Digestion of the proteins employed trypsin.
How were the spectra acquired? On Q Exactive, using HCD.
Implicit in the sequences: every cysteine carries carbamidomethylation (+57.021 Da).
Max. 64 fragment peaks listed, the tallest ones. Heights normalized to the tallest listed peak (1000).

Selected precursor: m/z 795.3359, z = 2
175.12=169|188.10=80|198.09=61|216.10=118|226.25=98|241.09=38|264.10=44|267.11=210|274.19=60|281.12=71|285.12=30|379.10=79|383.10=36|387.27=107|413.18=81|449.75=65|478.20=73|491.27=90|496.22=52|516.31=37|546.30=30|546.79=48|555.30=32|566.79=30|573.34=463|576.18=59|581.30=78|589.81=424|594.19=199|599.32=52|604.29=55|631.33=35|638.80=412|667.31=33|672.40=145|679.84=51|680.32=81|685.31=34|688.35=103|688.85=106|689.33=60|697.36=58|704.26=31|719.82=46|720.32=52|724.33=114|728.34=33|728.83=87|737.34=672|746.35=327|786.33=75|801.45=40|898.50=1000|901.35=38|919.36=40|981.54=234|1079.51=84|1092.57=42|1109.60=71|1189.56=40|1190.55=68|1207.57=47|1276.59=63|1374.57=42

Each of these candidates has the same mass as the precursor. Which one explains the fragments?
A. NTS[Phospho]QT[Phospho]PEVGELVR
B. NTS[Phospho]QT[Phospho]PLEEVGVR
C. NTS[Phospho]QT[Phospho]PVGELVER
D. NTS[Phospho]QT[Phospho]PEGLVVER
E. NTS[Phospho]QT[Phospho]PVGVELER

NTS[Phospho]QT[Phospho]PEVGELVR (A).

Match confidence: 0.99
Peak identities: y1 at 175.12 | a2 at 188.10 | b2-H2O at 198.09 | b2 at 216.10 | y2 at 274.19 | b3-H3PO4 at 285.12 | b3 at 383.10 | y3 at 387.27 | b4-H3PO4 at 413.18 | y8++ at 449.75 | y9-H3PO4++ at 491.27 | y4 at 516.31 | y10-H3PO4++ at 555.30 | y5 at 573.34 | b5-H3PO4 at 594.19 | y10++ at 604.29 | y11-H3PO4++ at 638.80 | y6 at 672.40 | y12-H3PO4++ at 689.33 | parent-H3PO4++ at 746.35 | parent-H2O++ at 786.33 | y7 at 801.45 | y8 at 898.50 | b8-H3PO4 at 919.36 | y9-H3PO4 at 981.54 | y9 at 1079.51 | y10-H3PO4 at 1109.60 | y10-H2O at 1189.56 | y10-NH3 at 1190.55 | y10 at 1207.57 | y11-H3PO4 at 1276.59 | y11 at 1374.57